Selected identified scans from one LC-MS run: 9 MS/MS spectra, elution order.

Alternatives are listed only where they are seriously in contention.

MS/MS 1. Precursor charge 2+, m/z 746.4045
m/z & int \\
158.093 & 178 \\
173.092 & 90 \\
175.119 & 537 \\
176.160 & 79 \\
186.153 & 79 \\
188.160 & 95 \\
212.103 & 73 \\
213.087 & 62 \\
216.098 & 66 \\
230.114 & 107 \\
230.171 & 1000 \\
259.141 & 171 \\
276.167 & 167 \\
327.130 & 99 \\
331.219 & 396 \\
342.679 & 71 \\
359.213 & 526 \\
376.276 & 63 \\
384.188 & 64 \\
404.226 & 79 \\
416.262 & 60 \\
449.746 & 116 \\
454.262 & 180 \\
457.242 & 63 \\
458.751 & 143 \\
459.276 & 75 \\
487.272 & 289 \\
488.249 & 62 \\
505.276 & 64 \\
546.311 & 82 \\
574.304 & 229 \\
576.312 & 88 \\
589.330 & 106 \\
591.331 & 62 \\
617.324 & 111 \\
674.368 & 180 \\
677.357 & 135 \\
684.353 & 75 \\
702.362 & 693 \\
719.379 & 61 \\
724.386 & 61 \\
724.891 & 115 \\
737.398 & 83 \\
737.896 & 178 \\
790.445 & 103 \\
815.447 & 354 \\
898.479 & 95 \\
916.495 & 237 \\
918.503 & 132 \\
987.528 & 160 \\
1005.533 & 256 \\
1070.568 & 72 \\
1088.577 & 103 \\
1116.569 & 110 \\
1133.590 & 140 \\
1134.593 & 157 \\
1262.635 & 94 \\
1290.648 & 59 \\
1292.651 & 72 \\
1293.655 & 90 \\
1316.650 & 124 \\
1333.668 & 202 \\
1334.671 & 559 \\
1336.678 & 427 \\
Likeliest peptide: (tmt)-EQSQLTATQTR - very high, 99%
Order not fixed by the main ion series: none
Identified fragments: y1-NH3 at 158.09, internal TA at 173.09, y1 at 175.12, internal TQ-H2O at 212.10, internal QS at 216.10, internal TQ at 230.11, intact tag at 230.17, y2-NH3 at 259.14, y2 at 276.17, a1 at 331.22, b1 at 359.21, y3 at 404.23, internal QSQL at 457.24, a2 at 459.28, b2 at 487.27, y4-NH3 at 488.25, y4 at 505.28, a3 at 546.31, b3 at 574.30, y5 at 576.31, a4 at 674.37, y6 at 677.36, b4-H2O at 684.35, b4 at 702.36, p-H2O++ at 737.40, p-NH3++ at 737.90, y7 at 790.45, b5 at 815.45, b6-H2O at 898.48, b6 at 916.50, y8 at 918.50, b7 at 987.53, y9 at 1005.53, b8-H2O at 1070.57, b8 at 1088.58, y10-NH3 at 1116.57, y10 at 1133.59, y10 M+1 at 1134.59

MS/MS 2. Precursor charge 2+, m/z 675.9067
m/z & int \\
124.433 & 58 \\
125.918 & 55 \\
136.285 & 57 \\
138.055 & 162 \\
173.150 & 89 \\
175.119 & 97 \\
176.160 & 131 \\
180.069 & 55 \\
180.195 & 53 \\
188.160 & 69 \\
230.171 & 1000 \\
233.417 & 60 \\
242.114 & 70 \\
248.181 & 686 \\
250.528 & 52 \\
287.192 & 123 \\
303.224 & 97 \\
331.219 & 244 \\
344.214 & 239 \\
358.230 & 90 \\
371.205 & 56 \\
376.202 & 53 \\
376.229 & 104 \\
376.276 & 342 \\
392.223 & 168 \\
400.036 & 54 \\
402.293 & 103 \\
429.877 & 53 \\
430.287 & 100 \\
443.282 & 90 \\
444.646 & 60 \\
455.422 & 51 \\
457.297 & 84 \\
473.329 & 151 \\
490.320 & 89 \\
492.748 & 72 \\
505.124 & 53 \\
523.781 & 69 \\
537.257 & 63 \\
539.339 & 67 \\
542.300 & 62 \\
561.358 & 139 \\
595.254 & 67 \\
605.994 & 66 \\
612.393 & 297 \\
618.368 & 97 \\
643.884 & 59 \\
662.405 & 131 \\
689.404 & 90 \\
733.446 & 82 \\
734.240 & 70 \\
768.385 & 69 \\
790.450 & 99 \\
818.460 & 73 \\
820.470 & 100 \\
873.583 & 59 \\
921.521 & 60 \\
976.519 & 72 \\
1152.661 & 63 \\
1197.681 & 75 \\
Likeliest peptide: (tmt)-TVTSATANK(tmt) - very high, 99%
Order not fixed by the main ion series: none
Identified fragments: intact tag at 230.17, a1 at 303.22, b1 at 331.22, y1 at 376.28, a2 at 402.29, b2 at 430.29, y2 at 490.32, y3 at 561.36, b4 at 618.37, y4 at 662.41, b5 at 689.40, y5 at 733.45, b6 at 790.45, y6 at 820.47, y7 at 921.52

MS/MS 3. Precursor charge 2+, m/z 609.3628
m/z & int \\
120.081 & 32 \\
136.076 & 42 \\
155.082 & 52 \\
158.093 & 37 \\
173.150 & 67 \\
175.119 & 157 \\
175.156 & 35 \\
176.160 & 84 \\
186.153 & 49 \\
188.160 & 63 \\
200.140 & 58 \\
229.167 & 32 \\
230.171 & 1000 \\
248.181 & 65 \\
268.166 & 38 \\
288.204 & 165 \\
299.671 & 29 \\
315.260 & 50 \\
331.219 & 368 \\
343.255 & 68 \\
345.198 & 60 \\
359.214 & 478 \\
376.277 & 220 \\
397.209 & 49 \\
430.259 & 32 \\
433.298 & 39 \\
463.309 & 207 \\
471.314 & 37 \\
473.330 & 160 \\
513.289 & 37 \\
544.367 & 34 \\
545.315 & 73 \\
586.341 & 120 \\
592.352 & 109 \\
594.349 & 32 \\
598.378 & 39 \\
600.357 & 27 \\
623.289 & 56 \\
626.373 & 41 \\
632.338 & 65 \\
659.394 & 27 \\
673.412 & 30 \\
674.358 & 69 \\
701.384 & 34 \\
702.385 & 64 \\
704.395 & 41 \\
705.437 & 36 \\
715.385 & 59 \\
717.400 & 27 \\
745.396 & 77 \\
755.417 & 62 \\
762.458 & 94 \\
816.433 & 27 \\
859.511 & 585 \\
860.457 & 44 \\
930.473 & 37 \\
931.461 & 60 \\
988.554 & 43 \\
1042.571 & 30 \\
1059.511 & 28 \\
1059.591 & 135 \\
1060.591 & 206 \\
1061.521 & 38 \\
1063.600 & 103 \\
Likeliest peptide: (tmt)-EPGLESK(tmt) - very high, 99%
Order not fixed by the main ion series: none
Identified fragments: intact tag at 230.17, internal PGL at 268.17, a1 at 331.22, b1 at 359.21, y1 at 376.28, internal PGLE at 397.21, y6++ at 430.26, y2 at 463.31, b3 at 513.29, y3 at 592.35, a4 at 598.38, p-H2O++ at 600.36, b4 at 626.37, y4 at 705.44, b5 at 755.42, y5 at 762.46, y6 at 859.51
Likely co-fragmented peptide: (tmt)-LQDETNLR, charge 2, m/z 609.34; its peaks: y1 at 175.12, y2 at 288.20, b2 at 471.31, b3 at 586.34, y5 at 632.34, b4 at 715.39, b5 at 816.43, b6 at 930.47

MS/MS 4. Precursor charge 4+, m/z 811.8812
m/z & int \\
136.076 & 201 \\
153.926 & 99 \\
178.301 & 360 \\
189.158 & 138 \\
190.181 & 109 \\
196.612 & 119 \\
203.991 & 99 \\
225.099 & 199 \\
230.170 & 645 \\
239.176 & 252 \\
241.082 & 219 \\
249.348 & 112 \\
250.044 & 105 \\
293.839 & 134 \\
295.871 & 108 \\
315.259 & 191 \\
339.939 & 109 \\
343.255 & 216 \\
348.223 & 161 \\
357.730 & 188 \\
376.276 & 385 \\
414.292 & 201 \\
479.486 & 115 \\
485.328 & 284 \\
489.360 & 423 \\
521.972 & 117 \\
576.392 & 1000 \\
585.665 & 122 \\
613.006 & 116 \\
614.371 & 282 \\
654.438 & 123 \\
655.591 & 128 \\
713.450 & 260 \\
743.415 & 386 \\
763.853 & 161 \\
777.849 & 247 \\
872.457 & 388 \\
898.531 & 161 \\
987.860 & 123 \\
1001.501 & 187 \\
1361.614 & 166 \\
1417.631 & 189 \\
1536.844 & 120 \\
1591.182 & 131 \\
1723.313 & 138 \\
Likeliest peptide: (tmt)-IAAEEEEENDGHYQEEEDGGAHSLK(tmt) - very high, 99%
Order not fixed by the main ion series: E8-D18, G19-A21
Identified fragments: imm Y at 136.08, internal HS at 225.10, intact tag at 230.17, a1 at 315.26, b1 at 343.26, y4-H2O++ at 348.22, y1 at 376.28, b2 at 414.29, b3 at 485.33, y2 at 489.36, y3 at 576.39, b4 at 614.37, y4 at 713.45, b5 at 743.42, b6 at 872.46, y7 at 898.53, b7 at 1001.50

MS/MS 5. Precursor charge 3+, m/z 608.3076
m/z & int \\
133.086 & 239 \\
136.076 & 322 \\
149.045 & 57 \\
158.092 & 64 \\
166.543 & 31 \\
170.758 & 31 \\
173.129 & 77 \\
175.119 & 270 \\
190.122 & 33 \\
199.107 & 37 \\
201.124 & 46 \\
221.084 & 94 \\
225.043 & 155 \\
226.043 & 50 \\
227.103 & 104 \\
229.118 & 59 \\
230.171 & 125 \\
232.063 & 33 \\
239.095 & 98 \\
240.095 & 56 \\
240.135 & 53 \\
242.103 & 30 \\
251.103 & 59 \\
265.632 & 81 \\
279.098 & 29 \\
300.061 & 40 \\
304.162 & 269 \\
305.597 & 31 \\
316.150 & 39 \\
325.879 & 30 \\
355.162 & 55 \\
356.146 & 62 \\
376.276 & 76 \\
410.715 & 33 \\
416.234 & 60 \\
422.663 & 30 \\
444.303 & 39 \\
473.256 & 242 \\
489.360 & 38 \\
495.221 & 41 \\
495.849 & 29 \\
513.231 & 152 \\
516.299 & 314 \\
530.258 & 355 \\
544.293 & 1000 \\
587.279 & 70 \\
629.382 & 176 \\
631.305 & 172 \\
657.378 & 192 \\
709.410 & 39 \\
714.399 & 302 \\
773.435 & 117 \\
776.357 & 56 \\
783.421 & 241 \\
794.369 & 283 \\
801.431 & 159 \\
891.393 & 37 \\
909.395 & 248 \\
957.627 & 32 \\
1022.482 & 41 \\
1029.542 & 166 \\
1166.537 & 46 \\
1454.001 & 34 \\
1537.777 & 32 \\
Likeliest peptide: (tmt)-GEGAIGSLDYTPEER - very high, 99%
Order not fixed by the main ion series: G1-E2, P12-E13
Identified fragments: imm Y at 136.08, y1-NH3 at 158.09, internal SL-CO at 173.13, y1 at 175.12, internal TP at 199.11, internal SL at 201.12, internal PE at 227.10, internal LD at 229.12, intact tag at 230.17, internal DY-CO at 251.10, y4++ at 265.63, internal DY at 279.10, y2 at 304.16, internal SLD at 316.15, internal PEE at 356.15, b2 at 416.23, b3 at 473.26, y4-NH3 at 513.23, a4 at 516.30, y4 at 530.26, b4 at 544.29, a5 at 629.38, y5 at 631.31, b5 at 657.38, b6 at 714.40, a7 at 773.44, y6-H2O at 776.36, b7-H2O at 783.42, y6 at 794.37, b7 at 801.43, y7-H2O at 891.39, y7 at 909.40, y8 at 1022.48, b9 at 1029.54, y10 at 1166.54

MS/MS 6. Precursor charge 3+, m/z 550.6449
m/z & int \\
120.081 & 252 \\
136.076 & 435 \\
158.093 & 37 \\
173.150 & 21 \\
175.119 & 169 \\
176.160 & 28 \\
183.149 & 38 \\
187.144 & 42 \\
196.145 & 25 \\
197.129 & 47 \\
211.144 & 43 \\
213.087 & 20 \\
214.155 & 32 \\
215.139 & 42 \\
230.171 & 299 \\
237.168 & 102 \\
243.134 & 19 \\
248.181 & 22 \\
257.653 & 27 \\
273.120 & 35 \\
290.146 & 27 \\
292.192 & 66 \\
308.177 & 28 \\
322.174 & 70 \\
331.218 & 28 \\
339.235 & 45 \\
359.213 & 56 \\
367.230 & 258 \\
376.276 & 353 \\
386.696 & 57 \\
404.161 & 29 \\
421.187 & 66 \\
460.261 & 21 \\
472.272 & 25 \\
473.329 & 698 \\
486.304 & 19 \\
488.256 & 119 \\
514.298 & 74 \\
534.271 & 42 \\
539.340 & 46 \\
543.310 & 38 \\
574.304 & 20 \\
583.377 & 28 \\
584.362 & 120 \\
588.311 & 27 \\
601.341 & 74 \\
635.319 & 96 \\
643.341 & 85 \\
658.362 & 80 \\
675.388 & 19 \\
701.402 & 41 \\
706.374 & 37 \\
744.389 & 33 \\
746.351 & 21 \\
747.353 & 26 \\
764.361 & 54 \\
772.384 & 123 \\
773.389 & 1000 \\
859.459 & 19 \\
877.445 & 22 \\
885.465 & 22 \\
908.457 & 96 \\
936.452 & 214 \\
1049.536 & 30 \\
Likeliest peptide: (tmt)-EELGDYLQPK(tmt) - very high, 99%
Order not fixed by the main ion series: none
Identified fragments: imm Y at 136.08, internal EL-CO at 215.14, intact tag at 230.17, y2++ at 237.17, internal EL at 243.13, a1 at 331.22, b1 at 359.21, y1 at 376.28, a2 at 460.26, y2 at 473.33, b2 at 488.26, y3-H2O at 583.38, y3-NH3 at 584.36, b3 at 601.34, b4 at 658.36, b5 at 773.39, a6 at 908.46, b6 at 936.45, b7 at 1049.54
Likely co-fragmented peptide: (tmt)-HFEELETIMDR, charge 3, m/z 550.28; its peaks: y1 at 175.12, y2 at 290.15, y3 at 421.19, b2 at 514.30, y4 at 534.27, y5 at 635.32, b3 at 643.34, y6 at 764.36, b4 at 772.38, y7 at 877.45, b5 at 885.47

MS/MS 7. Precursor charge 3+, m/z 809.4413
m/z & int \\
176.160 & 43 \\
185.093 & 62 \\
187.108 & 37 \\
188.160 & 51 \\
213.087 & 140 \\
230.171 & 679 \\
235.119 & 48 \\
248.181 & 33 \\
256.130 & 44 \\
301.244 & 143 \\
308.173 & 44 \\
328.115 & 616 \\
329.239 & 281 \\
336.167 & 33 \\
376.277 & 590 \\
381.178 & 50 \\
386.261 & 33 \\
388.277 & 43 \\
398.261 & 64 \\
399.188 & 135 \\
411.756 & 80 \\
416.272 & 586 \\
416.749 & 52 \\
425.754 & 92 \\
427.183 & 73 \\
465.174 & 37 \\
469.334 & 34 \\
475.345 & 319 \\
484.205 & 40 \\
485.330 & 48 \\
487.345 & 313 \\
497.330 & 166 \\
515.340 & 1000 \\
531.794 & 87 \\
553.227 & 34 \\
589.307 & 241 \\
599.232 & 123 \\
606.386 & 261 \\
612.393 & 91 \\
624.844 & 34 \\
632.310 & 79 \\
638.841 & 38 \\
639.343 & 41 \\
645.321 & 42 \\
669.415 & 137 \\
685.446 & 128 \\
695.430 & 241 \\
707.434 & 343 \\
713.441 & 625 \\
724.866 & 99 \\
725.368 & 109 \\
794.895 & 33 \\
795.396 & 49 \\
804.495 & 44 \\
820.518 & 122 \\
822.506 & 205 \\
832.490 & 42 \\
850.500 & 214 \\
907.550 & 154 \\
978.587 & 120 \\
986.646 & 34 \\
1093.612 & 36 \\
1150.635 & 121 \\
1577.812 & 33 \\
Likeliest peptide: (tmt)-VSVPTHPDDVGDASLTMVK(tmt) - very high, 99%
Order not fixed by the main ion series: P7-D8
Identified fragments: internal PD-CO at 185.09, internal SV at 187.11, internal PD at 213.09, intact tag at 230.17, internal HP at 235.12, a1 at 301.24, internal PDD at 328.12, b1 at 329.24, internal PTH at 336.17, y1 at 376.28, a2 at 388.28, b2-H2O at 398.26, b2 at 416.27, b6-H2O++ at 416.75, b6++ at 425.75, internal PDDV at 427.18, internal HPDD at 465.17, y2 at 475.35, internal PDDVG at 484.21, a3 at 487.35, b3-H2O at 497.33, b3 at 515.34, b8++ at 531.79, b9++ at 589.31, internal PDDVGD at 599.23, y3 at 606.39, b4 at 612.39, b10++ at 638.84, b10++ M+1 at 639.34, a5 at 685.45, b5-H2O at 695.43, y4 at 707.43, b5 at 713.44, b12++ at 724.87, b12++ M+1 at 725.37, b14-H2O++ at 794.90, b14-H2O++ M+1 at 795.40, y5 at 820.52, a6 at 822.51, b6-H2O at 832.49, b6 at 850.50, y6 at 907.55, y7 at 978.59, y8 at 1093.61, y9 at 1150.64

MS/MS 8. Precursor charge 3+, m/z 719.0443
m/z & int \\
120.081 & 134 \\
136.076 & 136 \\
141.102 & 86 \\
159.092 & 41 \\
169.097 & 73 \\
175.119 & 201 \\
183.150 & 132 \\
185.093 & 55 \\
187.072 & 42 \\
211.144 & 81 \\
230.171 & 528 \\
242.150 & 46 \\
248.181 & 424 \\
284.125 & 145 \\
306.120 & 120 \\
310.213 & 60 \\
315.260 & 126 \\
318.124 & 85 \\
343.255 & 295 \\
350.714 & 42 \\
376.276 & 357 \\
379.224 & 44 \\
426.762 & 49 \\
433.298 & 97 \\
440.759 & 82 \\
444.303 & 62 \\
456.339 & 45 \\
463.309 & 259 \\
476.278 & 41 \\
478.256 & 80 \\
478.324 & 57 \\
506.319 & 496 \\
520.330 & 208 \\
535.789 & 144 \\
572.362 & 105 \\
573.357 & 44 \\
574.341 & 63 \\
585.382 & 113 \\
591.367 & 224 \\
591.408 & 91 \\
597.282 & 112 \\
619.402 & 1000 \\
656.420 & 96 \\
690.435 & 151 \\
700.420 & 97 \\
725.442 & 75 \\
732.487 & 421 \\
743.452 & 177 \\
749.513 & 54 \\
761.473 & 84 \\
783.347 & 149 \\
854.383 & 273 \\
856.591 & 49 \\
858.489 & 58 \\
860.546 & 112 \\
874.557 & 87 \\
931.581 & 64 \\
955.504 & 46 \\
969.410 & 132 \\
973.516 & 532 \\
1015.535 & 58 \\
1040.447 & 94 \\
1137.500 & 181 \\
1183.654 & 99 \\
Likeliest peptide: (tmt)-LYILQASPADAGEYVC(cam)R - very high, 99%
Order not fixed by the main ion series: G12-E13, Y14-C16
Identified fragments: imm Y at 136.08, internal PA-CO at 141.10, internal PA at 169.10, y1 at 175.12, internal SP at 185.09, internal AD at 187.07, intact tag at 230.17, internal LQ at 242.15, internal PAD at 284.13, a1 at 315.26, y2-NH3 at 318.12, b1 at 343.26, a2 at 478.32, b2 at 506.32, a3 at 591.41, y4 at 597.28, b3 at 619.40, b4 at 732.49, y6 at 783.35, y7 at 854.38, b5 at 860.55, b6 at 931.58, y8 at 969.41, y9 at 1040.45, y10 at 1137.50

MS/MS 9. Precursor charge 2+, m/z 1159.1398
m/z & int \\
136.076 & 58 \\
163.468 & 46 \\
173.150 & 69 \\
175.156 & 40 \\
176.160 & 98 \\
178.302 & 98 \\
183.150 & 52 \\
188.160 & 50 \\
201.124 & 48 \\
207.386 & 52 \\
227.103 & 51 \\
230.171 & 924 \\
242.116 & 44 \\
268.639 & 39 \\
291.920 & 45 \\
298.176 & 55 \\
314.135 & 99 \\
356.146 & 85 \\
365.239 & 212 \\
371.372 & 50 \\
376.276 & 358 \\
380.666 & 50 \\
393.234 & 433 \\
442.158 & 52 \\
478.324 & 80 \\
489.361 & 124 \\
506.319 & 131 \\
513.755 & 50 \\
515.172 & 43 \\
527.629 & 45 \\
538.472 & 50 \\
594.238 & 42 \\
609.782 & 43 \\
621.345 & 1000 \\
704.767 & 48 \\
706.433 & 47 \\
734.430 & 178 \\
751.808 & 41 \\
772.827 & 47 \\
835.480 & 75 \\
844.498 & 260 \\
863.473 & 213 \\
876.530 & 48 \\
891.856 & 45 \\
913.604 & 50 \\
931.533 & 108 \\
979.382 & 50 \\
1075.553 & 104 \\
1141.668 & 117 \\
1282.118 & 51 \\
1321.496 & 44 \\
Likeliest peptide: (tmt)-YIDLEPDTPLSPEELK(tmt) - very high, 99%
Order not fixed by the main ion series: P6-D7, P9-L10, P12-E14
Identified fragments: imm Y at 136.08, internal LS at 201.12, internal EP at 227.10, intact tag at 230.17, internal PLS at 298.18, internal PDT at 314.14, internal PEE at 356.15, a1 at 365.24, y1 at 376.28, b1 at 393.23, a2 at 478.32, y2 at 489.36, b2 at 506.32, b3 at 621.35, a4 at 706.43, b4 at 734.43, a5 at 835.48, y5 at 844.50, b5 at 863.47, y6 at 931.53, b7 at 1075.55, y8 at 1141.67

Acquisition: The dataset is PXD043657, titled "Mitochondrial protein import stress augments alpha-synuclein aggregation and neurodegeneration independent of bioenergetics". The sample material stems from Mus musculus. Experimental condition: material: spinal cord, Triton X-100 insoluble fraction; extract: 0.5% Triton X-100 insoluble fraction. The proteins had been digested by trypsin. Spectra from Orbitrap Fusion Lumos.